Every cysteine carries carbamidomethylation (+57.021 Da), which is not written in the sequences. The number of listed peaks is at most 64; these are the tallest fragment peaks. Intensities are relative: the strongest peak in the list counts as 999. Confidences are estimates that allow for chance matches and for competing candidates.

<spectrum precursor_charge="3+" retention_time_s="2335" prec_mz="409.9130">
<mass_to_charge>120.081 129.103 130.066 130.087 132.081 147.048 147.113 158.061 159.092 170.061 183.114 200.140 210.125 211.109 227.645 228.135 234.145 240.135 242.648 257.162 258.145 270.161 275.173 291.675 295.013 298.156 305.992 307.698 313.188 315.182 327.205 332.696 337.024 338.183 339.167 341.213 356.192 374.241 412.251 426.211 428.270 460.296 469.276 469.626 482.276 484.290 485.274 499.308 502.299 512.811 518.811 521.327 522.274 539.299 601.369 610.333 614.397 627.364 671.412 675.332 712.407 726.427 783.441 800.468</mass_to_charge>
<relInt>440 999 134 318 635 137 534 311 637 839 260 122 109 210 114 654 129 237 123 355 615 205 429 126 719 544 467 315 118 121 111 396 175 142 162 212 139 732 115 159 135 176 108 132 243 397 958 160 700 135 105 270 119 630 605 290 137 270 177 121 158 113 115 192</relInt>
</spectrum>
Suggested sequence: WKLAQVQVQK (confident, 99%)
Chemical formula: C57H94N16O14 | Calculated mass: 1226.7135 Da | Share of listed intensity explained: 57% | Backbone bonds with an ion: 9 of 9 | Precursor neutral mass: 1226.717 Da | Residues whose order the peaks leave open: none
Peak assignments:
147.113 y1
275.173 y2
374.241 y3
502.299 y4
601.369 y5
800.468 y7
521.327 y9++
315.182 b2
428.270 b3
499.308 b4
627.364 b5
726.427 b6
129.103 y1-H2O
130.087 y1-NH3
257.162 y2-H2O
258.145 y2-NH3
484.290 y4-H2O
485.274 y4-NH3
712.407 y6-NH3
783.441 y7-NH3
512.811 y9-NH3++
298.156 b2-NH3
482.276 b4-NH3
610.333 b5-NH3
200.140 int QV-CO
228.135 int QV
313.188 int LAQ
327.205 int VQV
356.192 int QVQ
159.092 immonium W

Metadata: In terms of species, the sample is from Homo sapiens. Proteins were cut into peptides with trypsin. The peptide ions were fragmented by HCD.